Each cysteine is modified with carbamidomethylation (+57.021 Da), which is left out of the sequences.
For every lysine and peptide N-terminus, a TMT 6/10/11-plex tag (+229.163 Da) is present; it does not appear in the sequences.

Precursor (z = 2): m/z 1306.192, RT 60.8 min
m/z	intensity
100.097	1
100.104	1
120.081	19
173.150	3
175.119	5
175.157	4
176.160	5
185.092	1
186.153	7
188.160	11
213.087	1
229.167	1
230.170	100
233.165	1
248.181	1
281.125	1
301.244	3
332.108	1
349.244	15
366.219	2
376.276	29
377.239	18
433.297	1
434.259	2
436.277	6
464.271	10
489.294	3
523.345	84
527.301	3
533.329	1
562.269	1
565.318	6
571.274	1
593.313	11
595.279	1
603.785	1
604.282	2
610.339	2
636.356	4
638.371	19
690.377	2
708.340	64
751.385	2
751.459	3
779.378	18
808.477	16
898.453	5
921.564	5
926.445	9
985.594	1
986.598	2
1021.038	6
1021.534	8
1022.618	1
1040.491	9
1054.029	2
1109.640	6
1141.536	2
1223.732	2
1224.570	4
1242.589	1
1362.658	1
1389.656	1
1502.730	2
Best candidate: FSEDAFNTTFISTIGIDFK
Confidence: high, 99%
Mods: only the fixed ones
Calculated mass: 2610.3623 Da
Explained intensity: 83%
Bonds covered: 18 of 18
Measured neutral mass: 2610.369 Da
Order taken from the database: none
Labelled peaks: 230.170 (whole tag); 523.345 (y2+); 708.340 (b4+); 376.276 (y1+); 638.371 (y3+); 120.081 (immonium F); 779.378 (b5+); 377.239 (b1+); 808.477 (y5+); 349.244 (a1+); 593.313 (b3+); 464.271 (b2+); 1040.491 (b7+); 926.445 (b6+); 1109.640 (y8+); 565.318 (a3+); 436.277 (a2+); 898.453 (a6+); 921.564 (y6+); 1224.570 (b9-H2O+); 751.459 (y4+); 751.385 (a5+); 1141.536 (b8+); 1502.730 (b11+); 1022.618 (y7+); 1242.589 (b9+); 332.108 (SED internal); 1389.656 (b10+)

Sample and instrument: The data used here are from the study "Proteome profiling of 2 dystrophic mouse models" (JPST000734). The biological source of the sample is Mus musculus. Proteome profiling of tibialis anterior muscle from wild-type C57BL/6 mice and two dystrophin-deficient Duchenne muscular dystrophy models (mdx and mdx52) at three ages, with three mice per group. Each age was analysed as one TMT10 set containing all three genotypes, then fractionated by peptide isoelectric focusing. The sample: strain: C57BL/6 background; material: tibialis anterior muscle; health: mixed: healthy and Duchenne muscular dystrophy models; multiplexed genotypes: wild type, mdx, mdx52 (3 mice each); fraction: IEF fraction 17. Digest: trypsin. Fragmentation was carried out by HCD, with Q Exactive as the instrument.